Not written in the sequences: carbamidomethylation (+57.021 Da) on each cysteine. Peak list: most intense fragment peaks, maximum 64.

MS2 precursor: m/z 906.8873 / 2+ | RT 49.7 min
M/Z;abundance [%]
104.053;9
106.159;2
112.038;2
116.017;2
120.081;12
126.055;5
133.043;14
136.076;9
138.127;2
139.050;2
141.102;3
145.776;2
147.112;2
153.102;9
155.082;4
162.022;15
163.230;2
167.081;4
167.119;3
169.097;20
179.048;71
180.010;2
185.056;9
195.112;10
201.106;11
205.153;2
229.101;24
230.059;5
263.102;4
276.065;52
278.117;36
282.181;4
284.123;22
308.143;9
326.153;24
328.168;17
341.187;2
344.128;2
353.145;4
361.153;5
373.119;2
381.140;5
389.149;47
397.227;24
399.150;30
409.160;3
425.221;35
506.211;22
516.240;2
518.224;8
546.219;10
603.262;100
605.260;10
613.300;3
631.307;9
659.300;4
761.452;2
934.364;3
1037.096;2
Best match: CDLYPGEDFLPPMVC (0.99)
PTMs: only the fixed ones
Molecular formula: C80H117N17O25S3
Error: +1.8 ppm
Cleavages seen: 7 of 14
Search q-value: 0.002
Cleavage: one end was not made by the enzyme
Residues whose order the peaks leave open: C1-D2, Y4-L10
Assignments: 179.048 = y1, 278.117 = y2, 409.160 = y3, 506.211 = y4, 603.262 = y5, 276.065 = b2, 389.149 = b3, 133.043 = a1, 361.153 = a3, 155.082 = int(PG), 167.119 = int(PP-CO), 195.112 = int(PP), 201.106 = int(PM-CO), 229.101 = int(PM), 263.102 = int(DF), 284.123 = int(PGE), 326.153 = int(PPM), 328.168 = int(PMV), 399.150 = int(PGED), 425.221 = int(PPMV), 546.219 = int(PGEDF), 659.300 = int(PGEDFL), 104.053 = Imm-M, 120.081 = Imm-F, 136.076 = Imm-Y

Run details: Proteins were cut into peptides with trypsin. Note that the data were acquired on Q Exactive with HCD fragmentation.